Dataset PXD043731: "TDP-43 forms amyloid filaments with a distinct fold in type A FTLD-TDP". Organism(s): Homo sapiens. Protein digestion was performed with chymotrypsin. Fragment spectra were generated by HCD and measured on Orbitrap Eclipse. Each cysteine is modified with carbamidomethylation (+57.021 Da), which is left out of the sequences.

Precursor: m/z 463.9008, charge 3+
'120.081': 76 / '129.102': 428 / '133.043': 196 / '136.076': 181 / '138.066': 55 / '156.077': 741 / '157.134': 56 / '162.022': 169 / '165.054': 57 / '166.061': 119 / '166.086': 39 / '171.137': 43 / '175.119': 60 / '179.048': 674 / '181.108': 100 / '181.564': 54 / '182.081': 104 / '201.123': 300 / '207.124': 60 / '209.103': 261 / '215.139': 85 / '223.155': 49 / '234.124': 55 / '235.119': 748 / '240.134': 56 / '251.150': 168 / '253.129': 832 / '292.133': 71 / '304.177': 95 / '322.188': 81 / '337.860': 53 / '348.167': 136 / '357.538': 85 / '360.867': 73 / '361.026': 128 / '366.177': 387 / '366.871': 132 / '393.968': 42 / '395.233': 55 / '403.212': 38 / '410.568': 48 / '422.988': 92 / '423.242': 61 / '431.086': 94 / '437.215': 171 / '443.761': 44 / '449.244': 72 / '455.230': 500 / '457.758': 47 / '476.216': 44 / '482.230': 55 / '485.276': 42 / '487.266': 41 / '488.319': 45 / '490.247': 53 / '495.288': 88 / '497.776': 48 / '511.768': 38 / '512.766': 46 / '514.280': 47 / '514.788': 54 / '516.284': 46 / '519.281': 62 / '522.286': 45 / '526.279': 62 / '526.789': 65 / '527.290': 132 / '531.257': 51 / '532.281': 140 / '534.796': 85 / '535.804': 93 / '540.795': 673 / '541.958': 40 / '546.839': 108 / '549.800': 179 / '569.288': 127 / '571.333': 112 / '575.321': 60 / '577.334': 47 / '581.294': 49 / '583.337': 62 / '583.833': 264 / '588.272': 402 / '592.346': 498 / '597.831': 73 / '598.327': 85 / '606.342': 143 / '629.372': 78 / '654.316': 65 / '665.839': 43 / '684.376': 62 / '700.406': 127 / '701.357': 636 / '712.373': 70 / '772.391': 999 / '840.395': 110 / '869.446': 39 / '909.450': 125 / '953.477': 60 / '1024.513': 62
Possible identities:
- DLHALGSARTDPH [very high]
Mods: none
Chemical formula: C58H92N20O20
Calculated monoisotopic mass: 1388.6797 Da
Precursor mass error: +0.6 ppm
Share of listed intensity explained: 27%
Bond coverage: 7 of 12
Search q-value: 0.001
Protein match: Ferritin light chain (FTL, P02792)
Protein positions: 113-125
Protein's organism: Homo sapiens
Measured neutral mass: 1388.681 Da
Termini: one end was not made by the enzyme
Order not fixed by the main ion series: D1-L2, G6-T10
Fragment annotation:
138.066	y1-H2O
156.077	y1
201.123	a2
235.119	y2-H2O
253.129	y2
322.188	internal LHA
348.167	b3-H2O
366.177	b3
437.215	b4
511.768	b10^2
512.766	y10^2
532.281	b5-H2O
569.288	b11^2
581.294	y11^2
840.395	y8
953.477	y9
1024.513	y10